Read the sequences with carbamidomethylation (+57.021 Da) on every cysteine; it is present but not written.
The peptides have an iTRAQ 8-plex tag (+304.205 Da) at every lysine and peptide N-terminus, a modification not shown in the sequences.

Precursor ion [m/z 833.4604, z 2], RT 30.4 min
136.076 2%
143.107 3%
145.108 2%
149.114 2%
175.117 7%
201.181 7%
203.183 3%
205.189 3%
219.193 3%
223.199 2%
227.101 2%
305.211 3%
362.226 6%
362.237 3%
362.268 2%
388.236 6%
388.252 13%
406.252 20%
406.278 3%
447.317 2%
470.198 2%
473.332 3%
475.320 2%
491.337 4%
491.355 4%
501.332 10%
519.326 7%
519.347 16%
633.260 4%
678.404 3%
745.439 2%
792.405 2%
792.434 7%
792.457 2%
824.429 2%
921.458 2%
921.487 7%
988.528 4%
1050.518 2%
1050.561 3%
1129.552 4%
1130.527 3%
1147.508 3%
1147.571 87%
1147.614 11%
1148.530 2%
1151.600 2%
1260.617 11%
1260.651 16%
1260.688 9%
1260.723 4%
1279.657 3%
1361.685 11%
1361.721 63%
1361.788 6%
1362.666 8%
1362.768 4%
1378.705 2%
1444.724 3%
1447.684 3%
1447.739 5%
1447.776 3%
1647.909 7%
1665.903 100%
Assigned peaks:
m/z 136.076: immonium Y
m/z 175.117: y1
m/z 305.211: whole tag
m/z 406.252: b1
m/z 491.355: a2
m/z 501.332: b2-H2O
m/z 519.347: b2
m/z 678.404: y5
m/z 745.439: b4
m/z 792.434: y6
m/z 921.487: y7
m/z 988.528: b6
m/z 1050.518: y8
m/z 1129.552: y9-H2O
m/z 1130.527: y9-NH3
m/z 1147.571: y9
m/z 1151.600: b7
m/z 1260.651: y10
m/z 1279.657: b8
m/z 1361.685: b9-NH3
m/z 1378.705: b9
m/z 1665.903: p
Best hit: TLPEENYQVLR, probability 99%
Elemental formula: C67[13C]7H120N19[15N]O23
Precursor error: +1.3 ppm
From protein: Rho GTPase activating protein 1 (ARHGAP1, A0ABI7XR39)
Protein positions: 369-379
Residues the ladder does not order: none

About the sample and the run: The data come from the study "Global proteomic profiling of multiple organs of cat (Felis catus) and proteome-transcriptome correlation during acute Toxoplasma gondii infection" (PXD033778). Sample origin: Felis catus. Experimental condition: time: 7 days post-infection. The enzyme used for digestion was trypsin. The spectra were recorded on TripleTOF 5600.